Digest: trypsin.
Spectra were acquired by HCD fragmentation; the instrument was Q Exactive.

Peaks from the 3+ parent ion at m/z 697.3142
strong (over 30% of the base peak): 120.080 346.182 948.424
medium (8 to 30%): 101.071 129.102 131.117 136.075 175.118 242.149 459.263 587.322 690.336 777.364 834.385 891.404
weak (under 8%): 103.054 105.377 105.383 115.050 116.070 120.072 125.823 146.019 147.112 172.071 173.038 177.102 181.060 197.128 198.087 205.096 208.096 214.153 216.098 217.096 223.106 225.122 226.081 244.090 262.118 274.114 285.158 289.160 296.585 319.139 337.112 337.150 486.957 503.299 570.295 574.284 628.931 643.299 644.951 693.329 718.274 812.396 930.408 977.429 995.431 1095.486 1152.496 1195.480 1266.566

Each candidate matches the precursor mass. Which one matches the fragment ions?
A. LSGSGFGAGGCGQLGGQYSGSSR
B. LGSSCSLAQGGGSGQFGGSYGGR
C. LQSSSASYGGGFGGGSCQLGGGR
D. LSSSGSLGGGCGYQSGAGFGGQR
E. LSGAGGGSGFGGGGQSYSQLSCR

Answer: C (LQSSSASYGGGFGGGSCQLGGGR). Matched b and y ions: 1 for A, 2 for B, 15 for C, 1 for D and 2 for E.

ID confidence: near certain, 99%
Explained peaks: 101.071 -> immonium Q, 115.050 -> GG internal, 120.080 -> immonium F, 136.075 -> immonium Y, 172.071 -> GGG internal, 175.118 -> y1, 177.102 -> GF-CO internal, 198.087 -> QS-H2O internal, 205.096 -> GF internal, 214.153 -> a2, 216.098 -> QS internal, 225.122 -> b2-NH3, 242.149 -> b2, 262.118 -> GGF internal, 289.160 -> y3, 319.139 -> GGGF internal, 346.182 -> y4, 459.263 -> y5, 570.295 -> y6-NH3, 574.284 -> b6, 587.322 -> y6, 643.299 -> b7-H2O, 690.336 -> y7, 777.364 -> y8, 834.385 -> y9, 891.404 -> y10, 930.408 -> y11-H2O, 948.424 -> y11, 977.429 -> b11-H2O, 995.431 -> b11, 1095.486 -> y12, 1266.566 -> y15